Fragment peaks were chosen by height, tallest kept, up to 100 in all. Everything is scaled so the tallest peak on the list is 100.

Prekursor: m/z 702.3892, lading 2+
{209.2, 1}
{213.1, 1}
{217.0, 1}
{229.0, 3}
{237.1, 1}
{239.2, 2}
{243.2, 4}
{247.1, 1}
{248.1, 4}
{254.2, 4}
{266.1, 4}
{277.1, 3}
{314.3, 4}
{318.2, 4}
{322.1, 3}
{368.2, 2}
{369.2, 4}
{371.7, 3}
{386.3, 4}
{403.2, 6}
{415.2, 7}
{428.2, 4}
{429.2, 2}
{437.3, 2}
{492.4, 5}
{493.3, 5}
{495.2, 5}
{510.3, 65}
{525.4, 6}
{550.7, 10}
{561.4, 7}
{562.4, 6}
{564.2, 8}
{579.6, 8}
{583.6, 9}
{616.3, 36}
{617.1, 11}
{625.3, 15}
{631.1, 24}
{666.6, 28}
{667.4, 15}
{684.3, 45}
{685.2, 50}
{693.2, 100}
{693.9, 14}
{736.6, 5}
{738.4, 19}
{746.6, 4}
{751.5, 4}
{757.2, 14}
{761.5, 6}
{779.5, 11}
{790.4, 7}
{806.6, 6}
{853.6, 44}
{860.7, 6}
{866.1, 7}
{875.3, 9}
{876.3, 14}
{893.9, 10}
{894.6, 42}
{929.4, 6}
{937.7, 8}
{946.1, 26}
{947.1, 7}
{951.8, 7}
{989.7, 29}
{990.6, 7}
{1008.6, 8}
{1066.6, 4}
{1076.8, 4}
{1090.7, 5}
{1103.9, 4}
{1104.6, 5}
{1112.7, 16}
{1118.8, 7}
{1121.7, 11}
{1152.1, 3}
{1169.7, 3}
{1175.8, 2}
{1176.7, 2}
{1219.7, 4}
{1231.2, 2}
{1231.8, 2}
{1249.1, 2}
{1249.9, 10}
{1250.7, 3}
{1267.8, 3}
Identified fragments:
mz,ion
510.3,y4
625.3,y5 +D
738.4,y6 +I
853.6,y7 +D
989.7,y8 +K(+8)
1118.8,y9 +E
616.3,y10 2+ +L
415.2,b4
666.6,b6 +K(+8)D
779.5,b7 +I
894.6,b8 +D
1008.6,b9 +N
1121.7,b10 +L
1249.9,b11 +Q
492.4,y4-H2O
761.5,b7-H2O
1104.6,b10-NH3
751.5,a7
693.2,p-H2O 2+
667.4,b6 13C
1250.7,b11 13C
Plausible peptides:
  ATLEK(+8)DIDNLQK(+8) (prob. 99%)
PTMs: a heavy SILAC label on K5 and a heavy SILAC label on K12 | Elemental formula: C47[13C]12H102N12[15N]4O22 | Precursor mass error: -0.0 ppm | Bonds covered: 10 of 11 | Protein match: Uncharacterized protein (NWMN_0646, A0A0H3KEY0) | Location: 25-36

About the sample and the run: Derived from Staphylococcus aureus subsp. aureus str. Newman. Sample details: strain: Newman; material: cells; medium: chemically defined medium without methionine; treatment: methionine addition after methionine deprivation; dose: 10 mM methionine. Protein cleavage by trypsin. Fragment m/z values are accurate only to about 0.5.